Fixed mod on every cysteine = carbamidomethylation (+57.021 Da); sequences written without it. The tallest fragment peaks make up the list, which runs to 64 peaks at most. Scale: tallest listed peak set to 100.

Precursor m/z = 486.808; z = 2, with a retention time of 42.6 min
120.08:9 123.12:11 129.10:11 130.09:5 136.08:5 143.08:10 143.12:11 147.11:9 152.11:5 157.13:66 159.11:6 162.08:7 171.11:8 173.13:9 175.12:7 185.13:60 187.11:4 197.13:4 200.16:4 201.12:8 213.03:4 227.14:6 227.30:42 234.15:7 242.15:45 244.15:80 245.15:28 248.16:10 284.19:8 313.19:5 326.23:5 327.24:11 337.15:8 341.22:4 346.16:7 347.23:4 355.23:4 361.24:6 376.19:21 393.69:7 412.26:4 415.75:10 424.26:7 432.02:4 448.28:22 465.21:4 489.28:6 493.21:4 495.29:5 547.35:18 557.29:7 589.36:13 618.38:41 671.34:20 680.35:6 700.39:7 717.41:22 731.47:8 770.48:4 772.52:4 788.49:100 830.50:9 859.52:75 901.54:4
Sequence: LQVAITISK (almost certain)
Elemental formula: C44H81N11O13; Explained intensity: 20%; Backbone bonds with an ion: 8 of 8; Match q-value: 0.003; Source protein: Deleted in lung and esophageal cancer protein 1 (DLEC1, Q9Y238); Position in protein: 1073-1081; Observed mass: 971.601 Da; Peptide ends: one end was not made by the enzyme
Annotated peaks: 859.52 y8; 242.15 b2; 448.28 y4; 129.10 y1-H2O; 147.11 y1; 731.47 y7; 234.15 y2; 130.09 y1-NH3; 412.26 b4; 347.23 y3; 341.22 b3
Apparently also in the isolation window: IAGLAVSLTK (2+), giving 185.13 b2; 248.16 y2; 355.23 b4; 361.24 y3; 547.35 y5; 618.38 y6; 788.49 y8

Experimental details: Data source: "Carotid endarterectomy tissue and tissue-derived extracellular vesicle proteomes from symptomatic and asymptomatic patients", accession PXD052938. Derived from Homo sapiens. Tissue was pulverised and extracted in RIPA buffer. EVs were isolated by collagenase digestion, size exclusion chromatography and density gradient ultracentrifugation. Digestion used the PreOmics iST kit (Lys-C/trypsin). Label-free LC-MS/MS was run on an Orbitrap Exploris 480. Enzyme used for proteolysis: trypsin. Setup: Orbitrap Exploris 480, HCD.